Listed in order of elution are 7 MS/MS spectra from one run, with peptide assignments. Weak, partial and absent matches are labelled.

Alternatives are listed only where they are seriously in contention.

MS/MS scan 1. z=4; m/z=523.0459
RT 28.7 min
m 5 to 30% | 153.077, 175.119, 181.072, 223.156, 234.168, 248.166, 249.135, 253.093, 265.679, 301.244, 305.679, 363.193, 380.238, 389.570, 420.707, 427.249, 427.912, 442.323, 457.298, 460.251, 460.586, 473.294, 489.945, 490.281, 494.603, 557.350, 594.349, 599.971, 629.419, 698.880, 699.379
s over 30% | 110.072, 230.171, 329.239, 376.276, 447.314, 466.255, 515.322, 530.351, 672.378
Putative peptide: [TMT6plex]-VIN[Deamidated]DK[TMT6plex]HDDVM[Oxidation]AK[TMT6plex]
Certainty: 0.99
Bond coverage: 11 of 11
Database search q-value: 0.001
Organism: Mus musculus
Peaks accounted for: y1 376.28, y2 447.31, y3 594.35, b1 329.24, b2 442.32, b3 557.35, b4 672.38, b5²⁺ 515.32, b6³⁺ 389.57, b7³⁺ 427.91, b8²⁺ 698.88, b8³⁺ 466.26, y3-CH4SO 530.35, y4-CH4SO 629.42, a1 301.24, int HD 253.09, int DK[TMT6plex] 473.29, imm. H 110.07, tag ion 230.17, b8²⁺ 13C 699.38

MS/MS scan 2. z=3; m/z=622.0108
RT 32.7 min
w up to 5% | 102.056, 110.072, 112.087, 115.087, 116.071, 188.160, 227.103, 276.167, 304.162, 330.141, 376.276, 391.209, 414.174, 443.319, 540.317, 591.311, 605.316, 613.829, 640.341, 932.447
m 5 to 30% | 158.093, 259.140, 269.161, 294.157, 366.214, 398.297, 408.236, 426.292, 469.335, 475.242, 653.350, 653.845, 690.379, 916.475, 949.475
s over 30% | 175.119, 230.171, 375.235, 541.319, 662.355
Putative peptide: [TMT6plex]-PVDPPGRPEVTDVTR
Certainty: 0.99
Bond coverage: 9 of 14
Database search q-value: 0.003
Organism: Mus musculus
Peaks accounted for: y1 175.12, y2 276.17, y3 375.24, y5 591.31, y6 690.38, y8 916.48, y11²⁺ 613.83, y12²⁺ 662.36, b2 426.29, b3 541.32, y1-NH3 158.09, y2-NH3 259.14, y11-NH3²⁺ 605.32, y12-H2O²⁺ 653.35, y12-NH3²⁺ 653.85, a2 398.30, int PE 227.10, int PPGR 408.24, imm. E 102.06, imm. R-NH3 112.09, tag ion 230.17

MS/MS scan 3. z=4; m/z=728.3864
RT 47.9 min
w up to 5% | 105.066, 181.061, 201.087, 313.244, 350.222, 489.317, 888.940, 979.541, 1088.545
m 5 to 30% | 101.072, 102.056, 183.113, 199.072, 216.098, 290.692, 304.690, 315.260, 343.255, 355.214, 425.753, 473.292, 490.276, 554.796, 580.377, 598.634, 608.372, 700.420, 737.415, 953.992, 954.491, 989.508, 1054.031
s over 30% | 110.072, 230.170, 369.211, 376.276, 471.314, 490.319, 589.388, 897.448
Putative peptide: [TMT6plex]-IQHELEEAEE[Methyl]RADIAESQVNK[TMT6plex]
Certainty: 0.25
Could also be: [TMT6plex]-LQHELEEAEE[Methyl]RADIAESQVNK[TMT6plex] 0.25; [TMT6plex]-IQHELEEAE[Methyl]ERADIAESQVNK[TMT6plex] 0.25
Peaks accounted for for the leading candidate: y1 376.28, y2 490.32, y3 589.39, b1 343.26, b2 471.31, b3 608.37, b3²⁺ 304.69, b4 737.42, b4²⁺ 369.21, b5²⁺ 425.75, b6 979.54, b6²⁺ 490.28, b7²⁺ 554.80, b13²⁺ 897.45, b13³⁺ 598.63, b14²⁺ 953.99, b15²⁺ 989.51, b16²⁺ 1054.03, y2-NH3 473.29, y4-NH3 700.42, b13-NH3²⁺ 888.94, b17-H2O²⁺ 1088.55, a1 315.26, a3 580.38, int EA 201.09, int SQ 216.10, imm. Q 101.07, imm. E 102.06, imm. H 110.07, tag ion 230.17, b14²⁺ 13C 954.49

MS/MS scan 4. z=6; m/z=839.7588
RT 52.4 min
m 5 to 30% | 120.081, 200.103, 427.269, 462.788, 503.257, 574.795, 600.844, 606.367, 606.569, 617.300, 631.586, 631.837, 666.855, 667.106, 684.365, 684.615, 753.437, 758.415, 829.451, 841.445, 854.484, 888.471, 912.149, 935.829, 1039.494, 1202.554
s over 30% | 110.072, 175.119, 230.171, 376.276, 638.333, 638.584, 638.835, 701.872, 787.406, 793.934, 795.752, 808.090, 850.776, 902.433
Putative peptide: [TMT6plex]-K[TMT6plex]HEAFESDLAAHQDRVEQIAAIAQELN[Deamidated]ELDYHDAVNVNDR
Certainty: 0.35
Could also be: [TMT6plex]-K[TMT6plex]HEAFESDLAAHQDRVEQIAAIAQELNELDYHDAVNVNDR isolated at M+1 0.25; [TMT6plex]-K[TMT6plex]HEAFESDLAAHQ[Deamidated]DRVEQIAAIAQELNELDYHDAVNVNDR 0.10; [TMT6plex]-K[TMT6plex]HEAFESDLAAHQDRVEQ[Deamidated]IAAIAQELNELDYHDAVNVNDR 0.10
Peaks accounted for for the leading candidate: y1 175.12, y4 503.26, y5 617.30, y7 787.41, y8 902.43, y9 1039.49, y10 1202.55, b3²⁺ 427.27, b4²⁺ 462.79, b6²⁺ 600.84, b8²⁺ 701.87, b9²⁺ 758.42, b10²⁺ 793.93, b11²⁺ 829.45, b17³⁺ 808.09, b18³⁺ 850.78, b19³⁺ 888.47, b20³⁺ 912.15, b21³⁺ 935.83, int AQ 200.10, imm. H 110.07, imm. F 120.08, tag ion 230.17

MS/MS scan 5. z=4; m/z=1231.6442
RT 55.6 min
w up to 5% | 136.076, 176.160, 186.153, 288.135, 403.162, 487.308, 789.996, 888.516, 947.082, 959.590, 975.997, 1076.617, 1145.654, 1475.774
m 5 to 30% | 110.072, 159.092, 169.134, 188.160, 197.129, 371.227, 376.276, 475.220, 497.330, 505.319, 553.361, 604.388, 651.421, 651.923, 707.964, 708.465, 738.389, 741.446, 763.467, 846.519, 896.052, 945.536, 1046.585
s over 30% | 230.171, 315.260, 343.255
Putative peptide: [TMT6plex]-IPGPPGK[TMT6plex]PVIYNVTSDGM[Oxidation]SLTWDAPVYDGGSEVTGFHVEK[TMT6plex] isolated at M+3
Certainty: 0.60
Could also be: [TMT6plex]-IPGPPGK[TMT6plex]PVIYNVTSDGMSLTW[Oxidation]DAPVYDGGSEVTGFHVEK[TMT6plex] isolated at M+3 0.20; [TMT6plex]-IPGPPGK[TMT6plex]PVIYNVTSDGMSLTWDAP[Oxidation]VYDGGSEVTGFHVEK[TMT6plex] isolated at M+3 0.10
Organism: Mus musculus
Peaks accounted for for the leading candidate: y1 376.28, y2 505.32, y3 604.39, y4 741.45, y4²⁺ 371.23, y5 888.52, y6 945.54, y7 1046.59, y8 1145.65, y12 1475.77, y12²⁺ 738.39, b1 343.26, b3 497.33, b7²⁺ 553.36, b9²⁺ 651.42, b10²⁺ 707.96, b12²⁺ 846.52, b13²⁺ 896.05, y2-H2O 487.31, a1 315.26, int PV-CO 169.13, int PV 197.13, int TW 288.14, int TWD 403.16, int PVYD 475.22, int PGK[TMT6plex]PV 708.47, int PGPPGK[TMT6plex] 763.47, imm. H 110.07, imm. Y 136.08, imm. W 159.09, tag ion 230.17, b9²⁺ 13C 651.92

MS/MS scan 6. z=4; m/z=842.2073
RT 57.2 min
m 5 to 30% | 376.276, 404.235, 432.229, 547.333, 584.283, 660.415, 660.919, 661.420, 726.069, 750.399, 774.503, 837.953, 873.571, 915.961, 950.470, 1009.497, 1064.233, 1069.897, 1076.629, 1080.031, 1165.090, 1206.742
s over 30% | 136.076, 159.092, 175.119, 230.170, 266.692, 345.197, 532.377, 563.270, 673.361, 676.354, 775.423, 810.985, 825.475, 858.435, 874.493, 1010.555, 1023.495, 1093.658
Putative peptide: [TMT6plex]-DSMIVVWERPASDGGSEILGYVLEK[TMT6plex]R isolated at M+1
Certainty: 0.99
Bond coverage: 18 of 25
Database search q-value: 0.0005
Organism: Mus musculus
Peaks accounted for: y1 175.12, y2 532.38, y2²⁺ 266.69, y3 661.42, y4 774.50, y5 873.57, y7 1093.66, y7²⁺ 547.33, y8 1206.74, y9²⁺ 660.42, y13²⁺ 825.48, y17²⁺ 1010.56, y18³⁺ 726.07, b1 345.20, b2 432.23, b3 563.27, b4 676.35, b5 775.42, b6 874.49, b9²⁺ 673.36, b13²⁺ 858.44, b17²⁺ 1023.50, b18²⁺ 1080.03, b20²⁺ 1165.09, b25³⁺ 1064.23, y7-NH3 1076.63, a2 404.24, imm. Y 136.08, imm. W 159.09, tag ion 230.17, y9²⁺ 13C 660.92

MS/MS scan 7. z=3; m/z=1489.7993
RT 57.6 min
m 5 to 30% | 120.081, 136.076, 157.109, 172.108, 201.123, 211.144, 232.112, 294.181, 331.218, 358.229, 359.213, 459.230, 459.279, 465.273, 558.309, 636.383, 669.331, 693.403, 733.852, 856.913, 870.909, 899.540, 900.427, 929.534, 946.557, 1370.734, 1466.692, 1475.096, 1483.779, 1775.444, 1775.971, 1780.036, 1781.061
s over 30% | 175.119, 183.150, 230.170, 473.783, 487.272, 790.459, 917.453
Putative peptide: [TMT6plex]-EASREDVGTYELC[Carbamidomethyl]VSNTAGSITVPITVIVLDRPGPPGPIR isolated at M+2
Certainty: 0.55
Peaks accounted for: y1 175.12, y6 636.38, y7 693.40, y8 790.46, y9 946.56, y9²⁺ 473.78, b1 359.21, b6 917.45, b6²⁺ 459.23, b10²⁺ 669.33, b11 1466.69, b11²⁺ 733.85, y1-H2O 157.11, y9-NH3 929.53, y9-NH3²⁺ 465.27, y17-NH3 1780.04, b6-NH3 900.43, a1 331.22, int PI-CO 183.15, int SI 201.12, int PI 211.14, imm. Y 136.08, tag ion 230.17

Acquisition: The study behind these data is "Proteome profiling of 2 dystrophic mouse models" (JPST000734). The biological material was derived from Mus musculus. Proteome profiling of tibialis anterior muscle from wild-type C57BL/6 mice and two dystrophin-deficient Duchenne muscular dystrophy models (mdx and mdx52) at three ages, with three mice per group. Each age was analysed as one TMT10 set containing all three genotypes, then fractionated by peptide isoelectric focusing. Recorded for this sample: strain: C57BL/6 background; material: tibialis anterior muscle; health: mixed: healthy and Duchenne muscular dystrophy models; time: 16 weeks of age; multiplexed genotypes: wild type, mdx, mdx52 (3 mice each); fraction: IEF fraction 45. Proteins were proteolysed with trypsin. Fragment spectra were generated by HCD and measured on Q Exactive.